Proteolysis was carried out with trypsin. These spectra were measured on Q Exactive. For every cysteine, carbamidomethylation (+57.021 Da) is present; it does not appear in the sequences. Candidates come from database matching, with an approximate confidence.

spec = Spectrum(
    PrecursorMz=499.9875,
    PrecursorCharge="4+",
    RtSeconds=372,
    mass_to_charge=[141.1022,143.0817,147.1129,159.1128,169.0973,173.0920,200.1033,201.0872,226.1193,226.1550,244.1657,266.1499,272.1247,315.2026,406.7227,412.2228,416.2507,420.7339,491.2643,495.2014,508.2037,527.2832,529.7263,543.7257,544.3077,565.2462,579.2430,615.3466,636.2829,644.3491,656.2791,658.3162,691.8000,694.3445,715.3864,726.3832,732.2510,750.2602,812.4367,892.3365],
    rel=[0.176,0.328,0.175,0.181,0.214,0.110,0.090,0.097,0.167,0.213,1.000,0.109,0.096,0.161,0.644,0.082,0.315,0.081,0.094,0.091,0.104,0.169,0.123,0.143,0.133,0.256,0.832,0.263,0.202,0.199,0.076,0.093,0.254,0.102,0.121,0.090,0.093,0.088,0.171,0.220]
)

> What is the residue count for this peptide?
A total of 19 residues.

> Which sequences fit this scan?
AAEADCHHPPAPQAQTAPK
Confidence in the match: 99%

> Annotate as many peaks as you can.
int. PA-CO = 141.10 | b2 = 143.08 | y1 = 147.11 | int. PA = 169.10 | int. TA = 173.09 | int. QA = 200.10 | int. AE = 201.09 | int. PQ = 226.12 | y2-H2O = 226.16 | y2 = 244.17 | int. PPA = 266.15 | b3 = 272.12 | y3 = 315.20 | y8-NH3^2 = 412.22 | y4 = 416.25 | y8^2 = 420.73 | int. PPAPQ = 491.26 | b9^2 = 495.20 | y5-NH3 = 527.28 | b10^2 = 543.73 | y5 = 544.31 | b11^2 = 579.24 | y6 = 615.35 | b13^2 = 691.80 | y7-NH3 = 726.38 | b8 = 892.34

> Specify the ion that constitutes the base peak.
m/z 244.1657 = y2; the last 2 residues (PK), charge 1+.

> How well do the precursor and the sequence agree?
Expected m/z 499.9878; deviation -0.6 ppm.

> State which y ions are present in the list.
y1, y2, y3, y4, y5, y6 and y8.